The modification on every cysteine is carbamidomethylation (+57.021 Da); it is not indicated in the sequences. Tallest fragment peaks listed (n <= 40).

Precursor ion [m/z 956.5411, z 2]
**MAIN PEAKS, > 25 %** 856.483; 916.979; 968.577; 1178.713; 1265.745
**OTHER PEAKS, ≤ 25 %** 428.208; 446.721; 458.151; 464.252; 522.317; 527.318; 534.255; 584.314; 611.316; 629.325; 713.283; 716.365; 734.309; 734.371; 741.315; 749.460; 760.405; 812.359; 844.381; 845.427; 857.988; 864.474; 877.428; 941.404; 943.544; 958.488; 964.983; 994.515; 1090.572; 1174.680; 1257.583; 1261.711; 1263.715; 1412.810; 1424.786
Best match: SLPTTFSPIPLQLLEQK
ID confidence: 90%
PTMs: none; Theoretical neutral mass: 1911.0717 Da; Error: -2.1 ppm; Backbone bonds with an ion: 5 of 16; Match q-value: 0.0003
Peak assignments:
534.26 → internal PTTFS
629.33 → b6-18
716.37 → b7-18
734.37 → b7
856.48 → y15^2
968.58 → y8
1178.71 → y10
1265.75 → y11
1412.81 → y12

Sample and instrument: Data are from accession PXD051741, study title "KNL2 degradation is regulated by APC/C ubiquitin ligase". The biological source of the sample is Arabidopsis thaliana. Sample details: extract: IgG bead affinity purification, in-gel tryptic digest. Digestion enzyme: trypsin. Source instrument: maXis.